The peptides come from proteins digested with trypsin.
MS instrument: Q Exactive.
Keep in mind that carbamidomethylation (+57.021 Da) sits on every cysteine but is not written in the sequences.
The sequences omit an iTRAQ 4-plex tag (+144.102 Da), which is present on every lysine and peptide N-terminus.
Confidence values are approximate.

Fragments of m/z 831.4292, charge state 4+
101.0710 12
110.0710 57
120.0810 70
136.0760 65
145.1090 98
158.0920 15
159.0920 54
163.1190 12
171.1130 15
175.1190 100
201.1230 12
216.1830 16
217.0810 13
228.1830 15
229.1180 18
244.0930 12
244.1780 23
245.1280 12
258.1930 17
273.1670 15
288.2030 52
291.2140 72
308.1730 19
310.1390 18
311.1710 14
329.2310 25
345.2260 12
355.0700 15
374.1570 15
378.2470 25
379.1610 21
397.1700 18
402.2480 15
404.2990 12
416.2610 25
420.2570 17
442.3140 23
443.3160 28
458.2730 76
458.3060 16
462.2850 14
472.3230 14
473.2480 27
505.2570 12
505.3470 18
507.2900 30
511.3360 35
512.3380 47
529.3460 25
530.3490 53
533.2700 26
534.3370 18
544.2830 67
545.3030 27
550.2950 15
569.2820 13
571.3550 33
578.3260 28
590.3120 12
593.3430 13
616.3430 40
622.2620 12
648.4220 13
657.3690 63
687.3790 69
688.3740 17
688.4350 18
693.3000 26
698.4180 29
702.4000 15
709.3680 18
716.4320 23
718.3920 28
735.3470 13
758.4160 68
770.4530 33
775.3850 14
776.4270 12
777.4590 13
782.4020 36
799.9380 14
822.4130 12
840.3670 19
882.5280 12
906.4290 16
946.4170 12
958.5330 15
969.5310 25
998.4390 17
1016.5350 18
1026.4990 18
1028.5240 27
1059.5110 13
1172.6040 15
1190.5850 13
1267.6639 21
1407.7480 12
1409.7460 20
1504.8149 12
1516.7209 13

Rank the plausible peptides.
QAEAILSNQEYTLAHLEPPDSLAAAEAGIR
Probability: 0.99

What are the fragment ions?
y1: 175.1190
y2: 288.2030
y3: 345.2260
y4: 416.2610
y5: 545.3030
y6: 616.3430
y7: 687.3790
y8: 758.4160
y10: 958.5330
y13: 1267.6639
b1: 273.1670
b3: 473.2480
b4: 544.2830
b5: 657.3690
b6: 770.4530
b17^2: 1028.5240
y1-NH3: 158.0920
PPD internal: 310.1390
PPDS internal: 397.1700
immonium Q: 101.0710
immonium H: 110.0710
immonium Y: 136.0760
intact tag: 145.1090